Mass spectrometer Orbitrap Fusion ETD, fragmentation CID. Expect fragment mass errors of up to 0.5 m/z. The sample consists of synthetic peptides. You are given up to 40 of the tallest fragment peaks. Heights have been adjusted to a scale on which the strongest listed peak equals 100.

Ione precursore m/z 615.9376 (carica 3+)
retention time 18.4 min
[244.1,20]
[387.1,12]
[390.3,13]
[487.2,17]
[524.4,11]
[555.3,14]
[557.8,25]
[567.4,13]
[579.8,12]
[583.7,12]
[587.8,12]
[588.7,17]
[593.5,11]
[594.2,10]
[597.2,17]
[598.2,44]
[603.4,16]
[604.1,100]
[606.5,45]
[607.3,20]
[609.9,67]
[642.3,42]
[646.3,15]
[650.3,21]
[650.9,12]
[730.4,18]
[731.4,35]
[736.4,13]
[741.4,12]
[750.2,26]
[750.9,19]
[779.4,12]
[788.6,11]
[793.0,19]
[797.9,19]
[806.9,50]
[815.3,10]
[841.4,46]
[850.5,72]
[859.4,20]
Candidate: C(pyrocam)NEC(cam)GKTFSHSAHLSK (prob. 70%)
Labelled peaks:
555.3: y5
642.3: y6
779.4: y7
390.3: y7++
557.8: y10++
650.3: y12++
730.4: y13++
387.1: b3
604.1: b5
646.3: b11++
750.2: b13++
806.9: b14++
850.5: b15++
567.4: b15+++
741.4: b13-H2O++
797.9: b14-H2O++
841.4: b15-H2O++
609.9: p-H2O+++